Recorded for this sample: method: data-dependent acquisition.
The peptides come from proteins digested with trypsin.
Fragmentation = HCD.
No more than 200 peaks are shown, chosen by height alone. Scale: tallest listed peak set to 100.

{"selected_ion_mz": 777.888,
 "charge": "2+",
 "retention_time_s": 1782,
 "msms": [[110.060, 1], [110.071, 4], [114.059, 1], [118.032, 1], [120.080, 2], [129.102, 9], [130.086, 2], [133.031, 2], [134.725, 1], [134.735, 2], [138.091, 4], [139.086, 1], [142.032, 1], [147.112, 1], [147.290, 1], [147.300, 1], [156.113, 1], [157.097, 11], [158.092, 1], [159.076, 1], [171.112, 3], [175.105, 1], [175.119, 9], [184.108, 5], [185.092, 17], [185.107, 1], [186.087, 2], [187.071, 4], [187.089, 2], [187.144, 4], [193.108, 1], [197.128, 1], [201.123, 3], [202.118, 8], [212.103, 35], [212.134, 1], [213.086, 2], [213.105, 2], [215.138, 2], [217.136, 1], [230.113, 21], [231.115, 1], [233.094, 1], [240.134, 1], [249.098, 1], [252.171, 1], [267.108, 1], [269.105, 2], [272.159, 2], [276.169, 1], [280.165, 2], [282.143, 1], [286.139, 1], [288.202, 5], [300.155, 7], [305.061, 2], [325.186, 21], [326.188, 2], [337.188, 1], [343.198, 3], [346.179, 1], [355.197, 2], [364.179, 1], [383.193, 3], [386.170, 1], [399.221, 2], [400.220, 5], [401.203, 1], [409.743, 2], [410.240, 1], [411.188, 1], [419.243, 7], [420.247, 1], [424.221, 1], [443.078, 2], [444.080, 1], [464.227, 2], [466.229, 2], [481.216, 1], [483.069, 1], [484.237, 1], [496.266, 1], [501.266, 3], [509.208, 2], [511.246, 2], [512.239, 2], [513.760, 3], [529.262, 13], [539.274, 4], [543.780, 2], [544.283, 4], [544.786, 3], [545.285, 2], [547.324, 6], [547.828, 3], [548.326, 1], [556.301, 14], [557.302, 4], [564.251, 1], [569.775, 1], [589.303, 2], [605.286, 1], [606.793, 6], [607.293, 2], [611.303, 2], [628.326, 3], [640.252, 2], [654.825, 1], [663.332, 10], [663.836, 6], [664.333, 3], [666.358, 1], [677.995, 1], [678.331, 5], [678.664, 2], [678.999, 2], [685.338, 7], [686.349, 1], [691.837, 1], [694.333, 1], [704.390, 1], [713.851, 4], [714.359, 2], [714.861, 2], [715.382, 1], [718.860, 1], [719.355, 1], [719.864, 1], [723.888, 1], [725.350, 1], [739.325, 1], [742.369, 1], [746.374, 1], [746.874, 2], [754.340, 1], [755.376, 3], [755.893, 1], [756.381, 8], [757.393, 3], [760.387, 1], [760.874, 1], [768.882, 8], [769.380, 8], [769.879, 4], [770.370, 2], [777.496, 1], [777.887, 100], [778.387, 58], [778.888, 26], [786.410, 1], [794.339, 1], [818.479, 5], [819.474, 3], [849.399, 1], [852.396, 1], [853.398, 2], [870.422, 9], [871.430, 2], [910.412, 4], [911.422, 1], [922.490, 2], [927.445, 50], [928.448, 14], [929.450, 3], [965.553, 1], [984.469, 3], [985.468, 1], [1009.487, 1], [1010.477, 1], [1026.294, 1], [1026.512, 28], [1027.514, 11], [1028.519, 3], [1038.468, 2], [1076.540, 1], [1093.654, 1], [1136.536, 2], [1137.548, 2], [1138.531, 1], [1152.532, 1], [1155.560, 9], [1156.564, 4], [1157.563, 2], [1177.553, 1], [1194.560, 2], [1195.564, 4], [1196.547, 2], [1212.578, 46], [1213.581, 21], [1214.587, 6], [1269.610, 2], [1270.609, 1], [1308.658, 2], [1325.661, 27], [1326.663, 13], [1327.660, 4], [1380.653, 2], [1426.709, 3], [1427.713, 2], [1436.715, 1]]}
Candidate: [Carbamidomethyl]-ATLGEVGNAEHMLR (medium, 70%)
Peak annotations: [(110.071, "imm. H"), (129.102, "internal VG-CO"), (157.097, "internal VG"), (158.092, "y1-NH3+"), (159.076, "internal GE-CO"), (171.112, "internal LG"), (175.119, "y1+"), (186.087, "internal NA"), (187.071, "internal GE"), (187.144, "internal TL-CO"), (197.128, "internal TL-H2O"), (202.118, "a2+"), (212.103, "b2-H2O+"), (213.105, "b2-H2O+ M+1"), (215.138, "internal TL"), (230.113, "b2+"), (231.115, "b2+ M+1"), (249.098, "internal EH-H2O"), (267.108, "internal EH"), (269.105, "internal HM"), (272.159, "internal TLG"), (282.143, "internal LGE-H2O"), (286.139, "internal GEV"), (288.202, "y2+"), (300.155, "internal LGE"), (325.186, "b3-H2O+"), (326.188, "b3-H2O+ M+1"), (343.198, "b3+"), (399.221, "internal LGEV"), (400.220, "b4+"), (401.203, "internal TLGE"), (419.243, "y3+"), (420.247, "y3+ M+1"), (464.227, "y8++"), (501.266, "a5+"), (511.246, "b5-H2O+"), (513.760, "y9++"), (529.262, "b5+"), (539.274, "y4-NH3+"), (556.301, "y4+"), (557.302, "y4+ M+1"), (569.775, "y10-NH3++"), (606.793, "y11++"), (607.293, "y11++ M+1"), (628.326, "b6+"), (654.825, "y12-NH3++"), (663.332, "y12++"), (663.836, "y12++ M+1"), (664.333, "y12++ M+2"), (713.851, "y13++"), (714.359, "y13++ M+1"), (714.861, "y13++ M+2"), (756.381, "y6+"), (768.882, "parent-H2O++"), (769.380, "parent-H2O++ M+1"), (769.879, "parent-H2O++ M+2"), (777.887, "parent++"), (778.387, "parent++ M+1"), (778.888, "parent++ M+2"), (853.398, "b9-NH3+"), (870.422, "b9+"), (871.430, "b9+ M+1"), (910.412, "y8-NH3+"), (911.422, "y8-NH3+ M+1"), (927.445, "y8+"), (928.448, "y8+ M+1"), (929.450, "y8+ M+2"), (1009.487, "y9-NH3+"), (1026.512, "y9+"), (1027.514, "y9+ M+1"), (1028.519, "y9+ M+2"), (1136.536, "b11+"), (1137.548, "y10-H2O+"), (1138.531, "y10-NH3+"), (1155.560, "y10+"), (1156.564, "y10+ M+1"), (1157.563, "y10+ M+2"), (1194.560, "y11-H2O+"), (1212.578, "y11+"), (1213.581, "y11+ M+1"), (1214.587, "y11+ M+2"), (1325.661, "y12+"), (1326.663, "y12+ M+1"), (1327.660, "y12+ M+2"), (1380.653, "b13+"), (1426.709, "y13+"), (1427.713, "y13+ M+1")]